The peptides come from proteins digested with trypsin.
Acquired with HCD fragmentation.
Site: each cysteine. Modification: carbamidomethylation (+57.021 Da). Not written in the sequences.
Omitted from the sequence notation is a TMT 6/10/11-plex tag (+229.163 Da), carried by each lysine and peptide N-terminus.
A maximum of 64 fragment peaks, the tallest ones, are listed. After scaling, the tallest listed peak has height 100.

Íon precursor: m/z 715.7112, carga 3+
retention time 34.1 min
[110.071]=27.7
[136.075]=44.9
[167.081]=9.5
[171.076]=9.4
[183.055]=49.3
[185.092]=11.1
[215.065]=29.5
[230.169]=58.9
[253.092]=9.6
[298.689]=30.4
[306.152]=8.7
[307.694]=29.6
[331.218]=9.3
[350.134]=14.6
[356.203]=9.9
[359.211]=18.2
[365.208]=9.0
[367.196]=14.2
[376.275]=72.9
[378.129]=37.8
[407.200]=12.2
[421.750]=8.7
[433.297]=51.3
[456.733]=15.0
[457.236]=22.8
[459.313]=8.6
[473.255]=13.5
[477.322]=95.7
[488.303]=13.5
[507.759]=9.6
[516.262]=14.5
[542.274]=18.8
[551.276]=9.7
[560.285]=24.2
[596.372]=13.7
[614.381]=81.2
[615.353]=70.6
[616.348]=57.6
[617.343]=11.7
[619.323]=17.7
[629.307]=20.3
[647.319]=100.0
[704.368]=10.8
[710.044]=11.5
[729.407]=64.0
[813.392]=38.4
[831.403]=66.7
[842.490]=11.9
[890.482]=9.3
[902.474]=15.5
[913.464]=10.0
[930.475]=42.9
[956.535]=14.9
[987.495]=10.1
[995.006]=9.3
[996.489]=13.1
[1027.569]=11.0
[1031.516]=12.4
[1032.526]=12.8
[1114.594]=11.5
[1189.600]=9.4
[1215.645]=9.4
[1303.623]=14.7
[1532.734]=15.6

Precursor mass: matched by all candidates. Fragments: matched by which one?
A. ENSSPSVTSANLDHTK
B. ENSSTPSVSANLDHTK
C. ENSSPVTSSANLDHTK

A
Number of matched b and y ions: 20 for A, 18 for B and 18 for C.

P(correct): 99%
Peak labels: b4 (647.32); y2 (477.32); y3 (614.38); y1 (376.28); b6 (831.40); y4 (729.41); tag ion (230.17); b7 (930.48); b6-H2O (813.39); y3-H2O++ (298.69); y3++ (307.69); imm H (110.07); b3 (560.29); b4-H2O (629.31); b3-H2O (542.27); b1 (359.21); a4 (619.32); a7 (902.47); y6 (956.54); b11 (1303.62); y3-H2O (596.37); b2 (473.26); b8 13C (1032.53); b8 (1031.52); y5 (842.49); y8 (1114.59); internal SP (185.09); y7 (1027.57); y4-H2O++ (356.20); internal DH (253.09); internal SP-H2O (167.08); y9 (1215.65); a1 (331.22); y4++ (365.21); y5++ (421.75); y2-H2O (459.31)